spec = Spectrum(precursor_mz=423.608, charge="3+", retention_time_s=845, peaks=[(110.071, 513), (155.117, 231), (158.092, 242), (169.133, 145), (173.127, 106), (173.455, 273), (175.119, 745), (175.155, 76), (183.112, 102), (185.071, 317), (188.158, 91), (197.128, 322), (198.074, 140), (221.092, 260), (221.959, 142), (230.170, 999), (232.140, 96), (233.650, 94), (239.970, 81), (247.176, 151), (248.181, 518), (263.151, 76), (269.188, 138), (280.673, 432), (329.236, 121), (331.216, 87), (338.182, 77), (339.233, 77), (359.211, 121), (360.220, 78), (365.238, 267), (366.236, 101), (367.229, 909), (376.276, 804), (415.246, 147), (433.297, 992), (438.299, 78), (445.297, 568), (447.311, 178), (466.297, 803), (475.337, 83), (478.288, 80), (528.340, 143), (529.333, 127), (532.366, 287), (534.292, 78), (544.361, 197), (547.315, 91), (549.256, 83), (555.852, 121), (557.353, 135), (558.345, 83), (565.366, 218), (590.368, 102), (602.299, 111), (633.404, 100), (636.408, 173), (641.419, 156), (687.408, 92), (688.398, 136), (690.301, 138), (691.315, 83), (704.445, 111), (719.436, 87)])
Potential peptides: {"[TMT6plex]-HVVATVGK[TMT6plex]": "99%"}
Formula: C52[13C]8H103N13[15N]2O14
Theoretical neutral mass: 1267.8018 Da
Explained intensity: 42%
Backbone bonds with an ion: 7 of 7
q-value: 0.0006
Labelled peaks: [(230.170, "cleaved tag"), (433.297, "y2"), (367.229, "b1"), (376.276, "y1"), (466.297, "b2"), (110.071, "immonium H"), (532.366, "y3"), (565.366, "b3"), (636.408, "b4"), (704.445, "y5"), (233.650, "b2++"), (719.436, "b5-H2O"), (360.220, "b5-H2O++"), (438.299, "a2"), (339.233, "a1")]

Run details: Sample origin: Arabidopsis thaliana. Experimental condition: material: seedling. Digestion enzyme: trypsin. For these measurements the instrument was Q Exactive and fragmentation was done by HCD.